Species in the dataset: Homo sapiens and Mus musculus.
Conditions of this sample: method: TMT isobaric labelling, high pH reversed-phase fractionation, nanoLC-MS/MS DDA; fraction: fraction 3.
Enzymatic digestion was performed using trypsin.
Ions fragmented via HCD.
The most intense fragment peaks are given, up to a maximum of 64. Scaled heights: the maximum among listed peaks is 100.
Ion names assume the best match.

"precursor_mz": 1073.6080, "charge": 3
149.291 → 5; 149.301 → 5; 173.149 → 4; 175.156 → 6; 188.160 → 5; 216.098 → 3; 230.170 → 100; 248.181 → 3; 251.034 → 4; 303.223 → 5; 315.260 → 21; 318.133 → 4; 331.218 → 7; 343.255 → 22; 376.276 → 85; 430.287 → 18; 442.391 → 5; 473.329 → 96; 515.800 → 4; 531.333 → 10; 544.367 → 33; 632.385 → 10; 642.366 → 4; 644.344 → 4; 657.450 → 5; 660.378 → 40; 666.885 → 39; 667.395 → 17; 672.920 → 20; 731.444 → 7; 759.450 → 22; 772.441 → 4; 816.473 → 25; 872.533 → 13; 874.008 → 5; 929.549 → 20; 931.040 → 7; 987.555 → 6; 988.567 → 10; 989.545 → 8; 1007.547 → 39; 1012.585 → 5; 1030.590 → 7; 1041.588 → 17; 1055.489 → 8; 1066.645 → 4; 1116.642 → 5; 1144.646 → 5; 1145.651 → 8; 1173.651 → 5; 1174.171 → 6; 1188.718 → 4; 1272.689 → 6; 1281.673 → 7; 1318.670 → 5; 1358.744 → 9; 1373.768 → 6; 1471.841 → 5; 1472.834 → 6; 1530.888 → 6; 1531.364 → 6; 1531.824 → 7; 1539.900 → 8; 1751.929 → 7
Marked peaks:
y1: 376.28
y2: 473.33
y3: 544.37
y4: 657.45
y6: 872.53
y7: 987.56
y8 2+: 672.92
y12 2+: 874.01
b1: 343.26
b2: 430.29
b3: 531.33
b4: 660.38
b5: 759.45
b6: 816.47
b7: 929.55
b8: 1030.59
b9: 1144.65
b11: 1358.74
b12: 1471.84
b18 2+: 1173.65
b4-H2O: 642.37
b8-H2O: 1012.59
b20-NH3 2+: 1272.69
a1: 315.26
a4: 632.39
a9: 1116.64
TN internal: 216.10
whole tag: 230.17
y7 13C: 988.57
b9 13C: 1145.65
b12 13C: 1472.83
Top candidate: (tmt)-ISTEVGITNVDLSTVDK(tmt)DQSIAPK(tmt) picked at isotope +1 - strong, 90%
Modified residues: a TMT 6/10/11-plex tag on the N-terminus, a TMT 6/10/11-plex tag on K17 and a TMT 6/10/11-plex tag on K24; Bond coverage: 18 of 23; Neutral mass: 3217.802 Da (M+1 peak)